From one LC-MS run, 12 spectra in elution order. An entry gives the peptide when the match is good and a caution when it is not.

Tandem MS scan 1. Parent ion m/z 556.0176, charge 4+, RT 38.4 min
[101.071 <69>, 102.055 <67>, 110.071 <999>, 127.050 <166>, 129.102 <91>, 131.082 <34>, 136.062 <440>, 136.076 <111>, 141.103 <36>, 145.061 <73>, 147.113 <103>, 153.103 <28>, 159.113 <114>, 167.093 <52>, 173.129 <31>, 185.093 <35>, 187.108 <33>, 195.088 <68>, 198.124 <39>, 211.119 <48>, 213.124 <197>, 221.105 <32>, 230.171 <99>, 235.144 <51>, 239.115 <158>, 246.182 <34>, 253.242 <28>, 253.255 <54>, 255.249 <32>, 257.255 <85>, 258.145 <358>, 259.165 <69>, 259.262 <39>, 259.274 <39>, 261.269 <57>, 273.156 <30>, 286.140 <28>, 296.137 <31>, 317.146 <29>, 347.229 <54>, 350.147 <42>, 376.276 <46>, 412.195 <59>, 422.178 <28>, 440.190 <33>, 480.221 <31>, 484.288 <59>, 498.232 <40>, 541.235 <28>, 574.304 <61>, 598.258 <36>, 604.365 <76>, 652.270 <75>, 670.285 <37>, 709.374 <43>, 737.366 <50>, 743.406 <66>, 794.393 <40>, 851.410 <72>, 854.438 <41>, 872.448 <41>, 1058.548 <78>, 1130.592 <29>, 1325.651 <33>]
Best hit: [+57.0215]-DIETHGGTSHASVEGTTHTVK (30%) / D[+57.0215]IETHGGTSHASVEGTTHTVK (5%)
Too few site-determining ions to place the modification firmly.
Observed mass: 2220.041 Da
Peak identities, taking the likeliest candidate:
- 147.113: y(1)+
- 246.182: y(2)+
- 347.229: y(3)+
- 484.288: y(4)+
- 743.406: y(7)+
- 872.448: y(8)+
- 1058.548: y(10)+
- 286.140: b(2)+
- 129.102: y(1)-H2O+
- 854.438: y(8)-H2O+
- 145.061: a(1)+
- 258.145: a(2)+
- 296.137: internal-THG
- 102.055: Imm-E
- 110.071: Imm-H

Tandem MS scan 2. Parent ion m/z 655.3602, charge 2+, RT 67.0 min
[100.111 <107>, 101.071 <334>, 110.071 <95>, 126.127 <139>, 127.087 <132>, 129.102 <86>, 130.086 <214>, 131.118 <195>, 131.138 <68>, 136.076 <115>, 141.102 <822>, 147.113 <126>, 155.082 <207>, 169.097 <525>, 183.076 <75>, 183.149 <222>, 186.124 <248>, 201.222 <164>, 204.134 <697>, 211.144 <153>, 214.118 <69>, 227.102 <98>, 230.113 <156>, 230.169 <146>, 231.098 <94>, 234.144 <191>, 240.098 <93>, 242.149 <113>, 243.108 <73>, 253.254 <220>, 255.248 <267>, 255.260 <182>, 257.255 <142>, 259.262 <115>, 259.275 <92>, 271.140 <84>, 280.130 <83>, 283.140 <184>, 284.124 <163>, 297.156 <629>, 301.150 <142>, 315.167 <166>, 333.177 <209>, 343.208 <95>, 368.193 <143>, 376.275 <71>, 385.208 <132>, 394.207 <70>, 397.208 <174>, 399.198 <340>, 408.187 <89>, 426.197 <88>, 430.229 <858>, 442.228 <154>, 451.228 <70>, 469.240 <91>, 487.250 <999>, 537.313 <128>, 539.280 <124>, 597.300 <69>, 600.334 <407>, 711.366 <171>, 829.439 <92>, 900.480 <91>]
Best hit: IPAQATQLGPE[+57.0215]K (70%)
Observed mass: 1308.706 Da
Peak identities:
- 147.113: y(1)+
- 333.177: y(2)+
- 430.229: y(3)+
- 487.250: y(4)+
- 600.334: y(5)+
- 829.439: y(7)+
- 900.480: y(8)+
- 211.144: b(2)+
- 129.102: y(1)-H2O+
- 130.086: y(1)-NH3+
- 315.167: y(2)-H2O+
- 469.240: y(4)-H2O+
- 711.366: y(6)-NH3+
- 442.228: y(8)-NH3++
- 183.149: a(2)+
- 271.140: internal-AQA
- 283.140: internal-QAT-H2O
- 297.156: internal-PAQ
- 301.150: internal-QAT
- 368.193: internal-PAQA
- 597.300: internal-PAQATQ
- 101.071: Imm-Q

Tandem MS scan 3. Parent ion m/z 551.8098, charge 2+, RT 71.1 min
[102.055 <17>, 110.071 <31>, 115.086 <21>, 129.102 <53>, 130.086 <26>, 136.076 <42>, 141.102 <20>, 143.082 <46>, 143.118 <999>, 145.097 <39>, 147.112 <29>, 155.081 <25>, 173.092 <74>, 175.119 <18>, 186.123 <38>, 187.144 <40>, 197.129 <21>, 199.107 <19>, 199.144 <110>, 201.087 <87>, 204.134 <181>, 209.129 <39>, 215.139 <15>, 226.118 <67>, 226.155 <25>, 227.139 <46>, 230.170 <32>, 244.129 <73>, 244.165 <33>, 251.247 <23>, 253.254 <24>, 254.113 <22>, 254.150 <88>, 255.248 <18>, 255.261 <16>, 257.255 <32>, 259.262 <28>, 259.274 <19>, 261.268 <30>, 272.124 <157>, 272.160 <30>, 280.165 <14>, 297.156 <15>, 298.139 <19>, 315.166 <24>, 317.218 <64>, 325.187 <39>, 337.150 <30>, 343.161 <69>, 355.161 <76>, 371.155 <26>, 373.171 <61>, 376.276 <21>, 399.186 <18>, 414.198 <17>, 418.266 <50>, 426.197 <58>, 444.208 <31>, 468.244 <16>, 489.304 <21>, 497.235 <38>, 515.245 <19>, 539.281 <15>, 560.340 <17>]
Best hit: [+57.0215]-ITAAEAATIGK (75%)
Observed mass: 1101.605 Da
Peak identities:
- 147.112: y(1)+
- 204.134: y(2)+
- 317.218: y(3)+
- 418.266: y(4)+
- 489.304: y(5)+
- 560.340: y(6)+
- 272.160: b(2)+
- 129.102: y(1)-H2O+
- 130.086: y(1)-NH3+
- 186.123: y(2)-H2O+
- 254.150: b(2)-H2O+
- 325.187: b(3)-H2O+
- 143.118: a(1)+
- 244.165: a(2)+
- 115.086: internal-AA-CO
- 143.082: internal-AA
- 145.097: internal-TA-CO
- 155.081: internal-TA-H2O
- 173.092: internal-TA
- 187.144: internal-TI-CO
- 197.129: internal-TI-H2O
- 201.087: internal-AE
- 215.139: internal-TI
- 226.118: internal-TAA-H2O
- 244.129: internal-TAA
- 254.113: internal-AAE-H2O
- 272.124: internal-AAE
- 343.161: internal-AAEA
- 373.171: internal-TAAE
- 102.055: Imm-E

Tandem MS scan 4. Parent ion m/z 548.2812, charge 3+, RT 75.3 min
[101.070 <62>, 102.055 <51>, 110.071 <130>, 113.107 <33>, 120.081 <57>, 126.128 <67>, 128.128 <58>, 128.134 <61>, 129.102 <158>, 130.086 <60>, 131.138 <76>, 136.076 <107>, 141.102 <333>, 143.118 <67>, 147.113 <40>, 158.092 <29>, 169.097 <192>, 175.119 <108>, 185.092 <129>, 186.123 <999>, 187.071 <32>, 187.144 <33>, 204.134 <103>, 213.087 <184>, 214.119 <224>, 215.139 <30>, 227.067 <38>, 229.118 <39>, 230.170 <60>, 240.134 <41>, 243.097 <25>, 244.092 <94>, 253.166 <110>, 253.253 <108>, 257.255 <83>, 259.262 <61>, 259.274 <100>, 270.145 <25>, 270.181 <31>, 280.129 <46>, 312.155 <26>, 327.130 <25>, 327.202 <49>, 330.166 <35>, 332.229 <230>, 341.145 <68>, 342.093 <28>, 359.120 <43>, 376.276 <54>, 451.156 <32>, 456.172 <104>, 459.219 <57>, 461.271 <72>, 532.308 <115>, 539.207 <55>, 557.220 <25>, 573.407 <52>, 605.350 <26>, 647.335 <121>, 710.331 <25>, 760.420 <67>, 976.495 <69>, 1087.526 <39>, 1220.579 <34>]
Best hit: NVLPDQDTLDAEK[+57.0215]K (75%)
Observed mass: 1641.822 Da
Peak identities:
- 147.113: y(1)+
- 332.229: y(2)+
- 461.271: y(3)+
- 532.308: y(4)+
- 647.335: y(5)+
- 760.420: y(6)+
- 976.495: y(8)+
- 214.119: b(2)+
- 327.202: b(3)+
- 129.102: y(1)-H2O+
- 130.086: y(1)-NH3+
- 1087.526: y(9)-NH3+
- 186.123: a(2)+
- 312.155: internal-DTL-H2O
- 330.166: internal-DTL
- 341.145: internal-PDQ
- 359.120: internal-DQD
- 456.172: internal-PDQD
- 557.220: internal-PDQDT
- 101.070: Imm-Q
- 102.055: Imm-E

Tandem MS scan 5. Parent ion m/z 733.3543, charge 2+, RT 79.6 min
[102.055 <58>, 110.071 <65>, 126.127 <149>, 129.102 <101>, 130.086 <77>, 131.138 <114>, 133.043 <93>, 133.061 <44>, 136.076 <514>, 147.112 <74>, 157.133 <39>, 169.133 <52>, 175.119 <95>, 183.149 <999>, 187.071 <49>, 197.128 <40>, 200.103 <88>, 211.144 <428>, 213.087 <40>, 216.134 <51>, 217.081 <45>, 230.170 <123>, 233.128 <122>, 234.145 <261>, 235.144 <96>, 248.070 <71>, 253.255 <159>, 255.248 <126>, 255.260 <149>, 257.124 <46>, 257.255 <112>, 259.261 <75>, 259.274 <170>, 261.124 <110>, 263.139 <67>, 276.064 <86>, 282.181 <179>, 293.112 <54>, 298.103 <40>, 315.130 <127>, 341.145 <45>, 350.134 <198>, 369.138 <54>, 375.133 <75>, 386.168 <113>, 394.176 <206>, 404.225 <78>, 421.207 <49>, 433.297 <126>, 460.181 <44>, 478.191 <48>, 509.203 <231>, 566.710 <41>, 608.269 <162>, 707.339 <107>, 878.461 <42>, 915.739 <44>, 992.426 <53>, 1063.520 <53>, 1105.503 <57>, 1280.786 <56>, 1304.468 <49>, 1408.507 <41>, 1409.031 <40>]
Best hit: PLAQGEYVVDC[+57.0215]SK (99%)
Molecular formula: C63H100N16O22S; Calculated mass: 1464.6919 Da; Error: +1.5 ppm; Observed mass: 1464.694 Da
Peak identities:
- 147.112: y(1)+
- 234.145: y(2)+
- 394.176: y(3)+
- 509.203: y(4)+
- 608.269: y(5)+
- 707.339: y(6)+
- 211.144: b(2)+
- 282.181: b(3)+
- 129.102: y(1)-H2O+
- 130.086: y(1)-NH3+
- 216.134: y(2)-H2O+
- 183.149: a(2)+
- 187.071: internal-GE
- 200.103: internal-AQ
- 235.144: internal-YV-CO
- 248.070: internal-C[+57.0215]S
- 257.124: internal-AQG
- 263.139: internal-YV
- 276.064: internal-DC[+57.0215]
- 293.112: internal-EY
- 315.130: internal-QGE
- 350.134: internal-GEY
- 375.133: internal-VDC[+57.0215]
- 386.168: internal-AQGE
- 478.191: internal-QGEY
- 102.055: Imm-E
- 133.043: Imm-C(cam)
- 136.076: Imm-Y

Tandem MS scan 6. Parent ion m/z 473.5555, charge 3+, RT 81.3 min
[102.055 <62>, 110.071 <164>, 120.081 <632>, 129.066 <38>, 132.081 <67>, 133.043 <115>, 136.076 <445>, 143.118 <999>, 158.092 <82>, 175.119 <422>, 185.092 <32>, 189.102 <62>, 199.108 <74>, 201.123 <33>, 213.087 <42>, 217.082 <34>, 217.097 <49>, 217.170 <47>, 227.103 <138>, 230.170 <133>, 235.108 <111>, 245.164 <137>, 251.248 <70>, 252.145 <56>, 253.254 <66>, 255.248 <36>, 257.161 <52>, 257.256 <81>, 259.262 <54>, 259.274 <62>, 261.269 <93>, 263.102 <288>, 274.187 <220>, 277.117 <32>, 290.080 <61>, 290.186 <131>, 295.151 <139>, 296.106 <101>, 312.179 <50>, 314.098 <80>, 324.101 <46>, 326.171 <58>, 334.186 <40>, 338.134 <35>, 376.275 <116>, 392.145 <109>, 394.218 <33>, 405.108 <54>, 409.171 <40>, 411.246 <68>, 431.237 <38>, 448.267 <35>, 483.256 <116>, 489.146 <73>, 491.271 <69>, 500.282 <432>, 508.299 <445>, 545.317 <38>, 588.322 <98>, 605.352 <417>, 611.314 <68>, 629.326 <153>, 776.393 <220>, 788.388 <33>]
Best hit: FDEC[+57.0215]YVPPVHR (99%)
Molecular formula: C64H91N17O18S; Calculated mass: 1417.6449 Da; Error: -0.1 ppm; Observed mass: 1417.645 Da
Peak identities:
- 175.119: y(1)+
- 312.179: y(2)+
- 411.246: y(3)+
- 508.299: y(4)+
- 605.352: y(5)+
- 263.102: b(2)+
- 392.145: b(3)+
- 158.092: y(1)-NH3+
- 295.151: y(2)-NH3+
- 394.218: y(3)-NH3+
- 491.271: y(4)-NH3+
- 588.322: y(5)-NH3+
- 235.108: a(2)+
- 290.080: internal-EC[+57.0215]
- 296.106: internal-C[+57.0215]Y-CO
- 324.101: internal-C[+57.0215]Y
- 334.186: internal-PVH
- 405.108: internal-DEC[+57.0215]
- 431.237: internal-PPVH
- 102.055: Imm-E
- 110.071: Imm-H
- 120.081: Imm-F
- 133.043: Imm-C(cam)
- 136.076: Imm-Y

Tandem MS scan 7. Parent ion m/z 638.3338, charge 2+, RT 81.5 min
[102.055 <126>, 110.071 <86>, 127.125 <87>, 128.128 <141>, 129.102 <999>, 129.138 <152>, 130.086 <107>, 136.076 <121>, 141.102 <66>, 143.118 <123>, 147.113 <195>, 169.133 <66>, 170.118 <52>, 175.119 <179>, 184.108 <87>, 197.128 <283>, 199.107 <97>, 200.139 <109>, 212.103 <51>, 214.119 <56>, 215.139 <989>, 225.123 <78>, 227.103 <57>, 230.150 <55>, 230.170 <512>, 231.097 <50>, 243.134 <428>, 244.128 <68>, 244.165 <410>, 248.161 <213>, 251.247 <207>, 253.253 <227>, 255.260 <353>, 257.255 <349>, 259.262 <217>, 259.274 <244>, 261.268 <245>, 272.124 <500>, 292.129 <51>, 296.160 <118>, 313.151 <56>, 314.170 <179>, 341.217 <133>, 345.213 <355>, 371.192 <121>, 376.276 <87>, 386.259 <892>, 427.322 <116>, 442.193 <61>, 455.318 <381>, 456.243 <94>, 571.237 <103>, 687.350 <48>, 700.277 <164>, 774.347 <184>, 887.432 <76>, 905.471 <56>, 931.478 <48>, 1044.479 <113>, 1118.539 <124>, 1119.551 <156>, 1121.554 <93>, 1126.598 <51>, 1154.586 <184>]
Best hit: [+57.0215]-VDVAYGSSPVPK (30%) / VD[+57.0215]VAYGSSPVPK (5%)
Too few site-determining ions to place the modification firmly.
Observed mass: 1274.653 Da
Peak identities, taking the likeliest candidate:
- 147.113: y(1)+
- 244.165: y(2)+
- 905.471: y(9)+
- 272.124: b(2)+
- 371.192: b(3)+
- 130.086: y(1)-NH3+
- 129.102: a(1)+
- 244.128: a(2)+
- 292.129: internal-AYG
- 136.076: Imm-Y

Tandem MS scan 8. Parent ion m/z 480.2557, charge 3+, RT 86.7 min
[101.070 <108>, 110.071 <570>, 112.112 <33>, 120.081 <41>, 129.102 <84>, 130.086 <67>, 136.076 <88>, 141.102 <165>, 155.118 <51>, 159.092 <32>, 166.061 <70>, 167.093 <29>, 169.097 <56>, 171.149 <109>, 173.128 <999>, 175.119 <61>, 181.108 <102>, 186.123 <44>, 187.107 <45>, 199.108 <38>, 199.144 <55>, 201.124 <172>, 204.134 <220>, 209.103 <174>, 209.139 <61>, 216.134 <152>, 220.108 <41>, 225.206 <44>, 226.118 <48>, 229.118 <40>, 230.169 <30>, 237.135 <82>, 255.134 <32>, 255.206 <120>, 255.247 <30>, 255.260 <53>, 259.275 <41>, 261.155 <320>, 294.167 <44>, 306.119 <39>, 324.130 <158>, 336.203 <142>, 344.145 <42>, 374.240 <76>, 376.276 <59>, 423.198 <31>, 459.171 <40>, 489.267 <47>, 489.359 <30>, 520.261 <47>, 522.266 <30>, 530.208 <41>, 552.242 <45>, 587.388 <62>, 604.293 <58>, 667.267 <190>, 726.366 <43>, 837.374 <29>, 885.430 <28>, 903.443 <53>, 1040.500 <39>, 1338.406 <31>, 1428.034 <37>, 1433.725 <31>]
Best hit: no confident match
Observed mass: 1437.745 Da

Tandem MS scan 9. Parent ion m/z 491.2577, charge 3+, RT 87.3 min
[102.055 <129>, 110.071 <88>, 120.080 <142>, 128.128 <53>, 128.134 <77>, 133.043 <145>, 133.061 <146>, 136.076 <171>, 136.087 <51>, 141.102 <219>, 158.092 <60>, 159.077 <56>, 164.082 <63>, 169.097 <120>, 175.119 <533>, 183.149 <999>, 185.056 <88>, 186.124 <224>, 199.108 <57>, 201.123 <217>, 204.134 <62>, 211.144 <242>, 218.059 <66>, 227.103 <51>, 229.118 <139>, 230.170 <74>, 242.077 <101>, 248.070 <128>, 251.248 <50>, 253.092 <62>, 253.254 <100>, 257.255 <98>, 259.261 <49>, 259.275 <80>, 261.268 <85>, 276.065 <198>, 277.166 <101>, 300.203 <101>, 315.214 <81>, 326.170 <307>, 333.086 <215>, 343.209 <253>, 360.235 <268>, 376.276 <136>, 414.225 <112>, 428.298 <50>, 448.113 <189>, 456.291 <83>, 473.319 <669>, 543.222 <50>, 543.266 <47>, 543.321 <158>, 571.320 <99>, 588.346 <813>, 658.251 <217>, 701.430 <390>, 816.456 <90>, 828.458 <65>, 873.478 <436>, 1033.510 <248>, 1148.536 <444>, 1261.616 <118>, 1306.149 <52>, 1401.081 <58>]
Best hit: IPIDC[+57.0215]GDIDIK[+57.0215]R (90%)
Molecular formula: C62H106N18O21S; Calculated mass: 1470.7501 Da; Error: +0.8 ppm; Observed mass: 1470.751 Da
Peak identities:
- 175.119: y(1)+
- 360.235: y(2)+
- 473.319: y(3)+
- 588.346: y(4)+
- 701.430: y(5)+
- 816.456: y(6)+
- 873.478: y(7)+
- 1033.510: y(8)+
- 1148.536: y(9)+
- 1261.616: y(10)+
- 211.144: b(2)+
- 158.092: y(1)-NH3+
- 343.209: y(2)-NH3+
- 456.291: y(3)-NH3+
- 571.320: y(4)-NH3+
- 183.149: a(2)+
- 201.123: internal-ID-CO
- 218.059: internal-C[+57.0215]G
- 229.118: internal-ID
- 248.070: internal-DC[+57.0215]-CO
- 276.065: internal-DC[+57.0215]
- 326.170: internal-PID
- 333.086: internal-DC[+57.0215]G
- 448.113: internal-DC[+57.0215]GD
- 543.222: internal-PIDC[+57.0215]G
- 658.251: internal-PIDC[+57.0215]GD
- 133.043: Imm-C(cam)

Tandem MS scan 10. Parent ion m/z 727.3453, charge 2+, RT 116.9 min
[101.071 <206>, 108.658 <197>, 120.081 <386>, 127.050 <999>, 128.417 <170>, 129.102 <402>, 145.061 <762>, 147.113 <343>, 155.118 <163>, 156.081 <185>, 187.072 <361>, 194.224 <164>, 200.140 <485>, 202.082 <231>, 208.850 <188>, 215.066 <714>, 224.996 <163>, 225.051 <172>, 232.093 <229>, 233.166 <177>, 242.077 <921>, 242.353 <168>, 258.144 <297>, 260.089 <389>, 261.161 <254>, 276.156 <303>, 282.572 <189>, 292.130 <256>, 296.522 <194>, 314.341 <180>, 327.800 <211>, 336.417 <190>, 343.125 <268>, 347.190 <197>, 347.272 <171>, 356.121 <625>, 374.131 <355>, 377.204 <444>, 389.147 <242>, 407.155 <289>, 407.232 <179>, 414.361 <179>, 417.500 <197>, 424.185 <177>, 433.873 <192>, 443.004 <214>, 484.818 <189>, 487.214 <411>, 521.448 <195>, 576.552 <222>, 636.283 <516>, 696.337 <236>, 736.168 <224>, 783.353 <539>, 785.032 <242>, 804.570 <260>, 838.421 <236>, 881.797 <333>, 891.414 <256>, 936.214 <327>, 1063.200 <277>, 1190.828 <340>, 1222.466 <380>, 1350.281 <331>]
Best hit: [+57.0215]-DSNLALFGSDTEK (70%) / D[+57.0215]SNLALFGSDTEK (5%)
Too few site-determining ions to place the modification firmly.
Observed mass: 1452.676 Da
Peak identities, taking the likeliest candidate:
- 147.113: y(1)+
- 276.156: y(2)+
- 377.204: y(3)+
- 636.283: y(6)+
- 783.353: y(7)+
- 260.089: b(2)+
- 374.131: b(3)+
- 487.214: b(4)+
- 129.102: y(1)-H2O+
- 258.144: y(2)-H2O+
- 242.077: b(2)-H2O+
- 356.121: b(3)-H2O+
- 145.061: a(1)+
- 232.093: a(2)+
- 292.130: internal-FGS
- 407.155: internal-FGSD
- 120.081: Imm-F

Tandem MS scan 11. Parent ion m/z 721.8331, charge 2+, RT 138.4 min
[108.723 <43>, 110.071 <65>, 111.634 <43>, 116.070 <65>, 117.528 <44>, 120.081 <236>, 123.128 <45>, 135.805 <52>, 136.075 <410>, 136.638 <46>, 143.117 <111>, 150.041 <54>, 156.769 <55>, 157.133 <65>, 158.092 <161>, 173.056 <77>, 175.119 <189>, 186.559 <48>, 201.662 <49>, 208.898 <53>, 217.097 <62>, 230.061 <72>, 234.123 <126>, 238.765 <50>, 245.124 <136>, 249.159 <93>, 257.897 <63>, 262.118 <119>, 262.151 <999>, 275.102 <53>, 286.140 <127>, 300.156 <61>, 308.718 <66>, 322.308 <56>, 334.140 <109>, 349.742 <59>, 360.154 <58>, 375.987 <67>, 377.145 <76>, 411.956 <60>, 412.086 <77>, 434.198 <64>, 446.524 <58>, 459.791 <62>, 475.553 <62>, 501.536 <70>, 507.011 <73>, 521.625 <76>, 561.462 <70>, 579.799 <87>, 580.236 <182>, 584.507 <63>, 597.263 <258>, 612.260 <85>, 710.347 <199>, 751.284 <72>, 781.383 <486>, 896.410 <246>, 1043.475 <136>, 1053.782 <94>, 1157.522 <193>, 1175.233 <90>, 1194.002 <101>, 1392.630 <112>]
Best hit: N[+0.9840]GINFDALYGDSR (90%)
Molecular formula: C62H91N17O23; Calculated mass: 1441.6474 Da; Error: +3.0 ppm; Observed mass: 1441.652 Da
Peak identities:
- 175.119: y(1)+
- 262.151: y(2)+
- 434.198: y(4)+
- 597.263: y(5)+
- 710.347: y(6)+
- 781.383: y(7)+
- 896.410: y(8)+
- 1043.475: y(9)+
- 1157.522: y(10)+
- 173.056: b(2)+
- 286.140: b(3)+
- 158.092: y(1)-NH3+
- 245.124: y(2)-NH3+
- 360.154: y(3)-NH3+
- 580.236: y(5)-NH3+
- 234.123: internal-NF-CO
- 262.118: internal-NF
- 300.156: internal-DAL
- 334.140: internal-FDA
- 377.145: internal-NFD
- 120.081: Imm-F
- 136.075: Imm-Y

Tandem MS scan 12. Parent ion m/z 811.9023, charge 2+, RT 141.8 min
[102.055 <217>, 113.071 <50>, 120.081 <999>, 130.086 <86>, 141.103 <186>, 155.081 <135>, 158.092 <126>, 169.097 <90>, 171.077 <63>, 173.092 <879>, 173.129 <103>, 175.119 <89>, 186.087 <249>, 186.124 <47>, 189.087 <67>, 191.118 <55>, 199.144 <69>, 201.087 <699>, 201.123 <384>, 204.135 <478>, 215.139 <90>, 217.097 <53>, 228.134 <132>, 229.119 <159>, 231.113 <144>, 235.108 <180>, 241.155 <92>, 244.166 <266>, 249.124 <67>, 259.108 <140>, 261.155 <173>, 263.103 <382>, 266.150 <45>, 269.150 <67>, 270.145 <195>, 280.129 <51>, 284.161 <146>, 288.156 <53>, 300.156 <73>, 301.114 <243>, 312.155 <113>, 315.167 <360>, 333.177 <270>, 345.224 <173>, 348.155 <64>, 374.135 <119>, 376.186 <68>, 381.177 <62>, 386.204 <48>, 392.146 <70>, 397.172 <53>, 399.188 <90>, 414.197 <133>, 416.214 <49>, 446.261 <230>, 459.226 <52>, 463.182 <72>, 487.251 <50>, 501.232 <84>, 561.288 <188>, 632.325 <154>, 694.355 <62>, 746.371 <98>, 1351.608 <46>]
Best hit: AEFDLTSLNADLEK[+57.0215] (65%) / AEFDLTSLNADLE[+57.0215]K (10%)
Too few site-determining ions to place the modification firmly.
Observed mass: 1621.790 Da
Peak identities, taking the likeliest candidate:
- 204.135: y(1)+
- 333.177: y(2)+
- 446.261: y(3)+
- 561.288: y(4)+
- 632.325: y(5)+
- 746.371: y(6)+
- 201.087: b(2)+
- 348.155: b(3)+
- 463.182: b(4)+
- 186.124: y(1)-H2O+
- 315.167: y(2)-H2O+
- 173.092: a(2)+
- 158.092: internal-NA-CO
- 171.077: internal-TS-H2O
- 173.129: internal-SL-CO
- 186.087: internal-NA
- 189.087: internal-TS
- 201.123: internal-SL
- 215.139: internal-LT
- 228.134: internal-LN
- 229.119: internal-DL
- 235.108: internal-FD-CO
- 263.103: internal-FD
- 300.156: internal-ADL
- 301.114: internal-NAD
- 374.135: internal-EFD-H2O
- 376.186: internal-FDL
- 386.204: internal-SLNA
- 392.146: internal-EFD
- 414.197: internal-LNAD
- 416.214: internal-TSLN
- 102.055: Imm-E
- 120.081: Imm-F

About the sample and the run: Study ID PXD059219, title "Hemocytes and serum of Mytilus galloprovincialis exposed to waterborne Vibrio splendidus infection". Source organism: Mytilus galloprovincialis. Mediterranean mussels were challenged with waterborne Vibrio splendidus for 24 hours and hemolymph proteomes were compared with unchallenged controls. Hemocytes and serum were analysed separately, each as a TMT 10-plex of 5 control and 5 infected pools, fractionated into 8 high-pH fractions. Recorded for this sample: run type: fraction series; material: hemocytes; tmt mix: 5 control and 5 Vibrio splendidus infected pools; fraction: high pH fraction 1. Protein digestion was performed with trypsin. The measurements were made on LTQ Orbitrap Elite.